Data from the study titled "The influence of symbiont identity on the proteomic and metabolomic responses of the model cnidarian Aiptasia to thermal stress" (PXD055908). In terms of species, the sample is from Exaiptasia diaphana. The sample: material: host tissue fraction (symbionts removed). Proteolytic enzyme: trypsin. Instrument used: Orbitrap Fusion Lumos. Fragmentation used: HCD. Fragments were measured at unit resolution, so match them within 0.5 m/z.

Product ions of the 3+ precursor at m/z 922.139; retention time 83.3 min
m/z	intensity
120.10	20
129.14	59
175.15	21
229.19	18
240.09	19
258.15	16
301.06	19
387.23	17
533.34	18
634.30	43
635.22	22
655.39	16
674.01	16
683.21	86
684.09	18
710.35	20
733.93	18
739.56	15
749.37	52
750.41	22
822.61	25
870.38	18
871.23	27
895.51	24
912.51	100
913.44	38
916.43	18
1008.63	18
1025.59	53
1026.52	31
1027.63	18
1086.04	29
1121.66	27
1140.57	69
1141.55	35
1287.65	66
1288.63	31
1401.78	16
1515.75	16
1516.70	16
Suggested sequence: [Gln->pyro-Glu]-QLIEKDNALLKDIFDLYDTTGAER
Confidence: confident
Not ruled out: n/a
Chemical formula: C123H194N30O42
Calculated mass: 2763.3967 Da
Intensity explained: 74%
Protein: EF-hand domain-containing protein (A0A913XLK2)
Organism: Exaiptasia diaphana
Order not shown by the fragments: Q1-D6, N7-A8, T20-E23
Marked peaks: [(912.51, "y8"), (683.21, "b12^2"), (1140.57, "y10"), (1287.65, "y11"), (1025.59, "y9"), (749.37, "y7"), (634.30, "y6"), (913.44, "y8+i"), (1141.55, "y10+i"), (1026.52, "y9+i"), (1288.63, "y11+i"), (1121.66, "b10"), (822.61, "y14^2"), (895.51, "b8"), (635.22, "y6+i"), (750.41, "y7+i"), (175.15, "y1"), (710.35, "b6"), (120.10, "immonium F"), (533.34, "y5"), (916.43, "precursor-H2O^3"), (1008.63, "b9 or b17^2"), (1515.75, "y13"), (674.01, "b12-H2O^2"), (1516.70, "y13+i"), (739.56, "b13^2")]